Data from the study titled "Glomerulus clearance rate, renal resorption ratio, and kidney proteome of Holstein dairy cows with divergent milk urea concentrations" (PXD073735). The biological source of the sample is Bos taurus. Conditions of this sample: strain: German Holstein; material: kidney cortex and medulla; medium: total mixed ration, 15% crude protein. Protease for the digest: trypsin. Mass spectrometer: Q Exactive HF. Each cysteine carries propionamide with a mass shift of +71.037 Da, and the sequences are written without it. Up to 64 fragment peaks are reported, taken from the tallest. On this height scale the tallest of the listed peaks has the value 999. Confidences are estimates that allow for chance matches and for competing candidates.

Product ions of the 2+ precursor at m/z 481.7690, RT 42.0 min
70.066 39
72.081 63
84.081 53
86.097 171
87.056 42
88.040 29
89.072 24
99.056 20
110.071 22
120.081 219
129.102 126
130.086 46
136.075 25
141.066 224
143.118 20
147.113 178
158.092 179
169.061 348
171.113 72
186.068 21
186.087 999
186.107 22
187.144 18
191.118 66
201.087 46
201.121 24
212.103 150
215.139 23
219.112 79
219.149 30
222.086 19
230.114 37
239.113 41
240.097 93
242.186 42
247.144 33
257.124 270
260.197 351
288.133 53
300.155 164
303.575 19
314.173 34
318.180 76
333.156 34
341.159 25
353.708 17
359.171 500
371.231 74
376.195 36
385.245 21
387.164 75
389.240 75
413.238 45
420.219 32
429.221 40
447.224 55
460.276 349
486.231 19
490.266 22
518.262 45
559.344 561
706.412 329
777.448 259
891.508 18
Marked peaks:
147.113	y1+
260.197	y2+
389.240	y3+
460.276	y4+
559.344	y5+
706.412	y6+
353.708	y6++
777.448	y7+
186.087	b2+
257.124	b3+
129.102	y1-H2O+
130.086	y1-NH3+
242.186	y2-H2O+
371.231	y3-H2O+
169.061	b2-NH3+
239.113	b3-H2O+
240.097	b3-NH3+
387.164	b4-NH3+
486.231	b5-NH3+
158.092	a2+
143.118	int VA-CO
171.113	int VA
191.118	int AF-CO
201.087	int AE
219.112	int AF
219.149	int FV-CO
247.144	int FV
300.155	int VAE
314.173	int AEL
318.180	int AFV
333.156	int NAF
413.238	int VAEL
447.224	int FVAE
72.081	imm(V)
84.081	imm(K-NH3)
86.097	imm(L/I)
87.056	imm(N)
120.081	imm(F)
Peptide call: ANAFVAELK
ID confidence: 99%
Molecular formula: C44H71N11O13; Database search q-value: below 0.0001; Neutral mass: 961.523 Da; Residues whose order the peaks leave open: A1-N2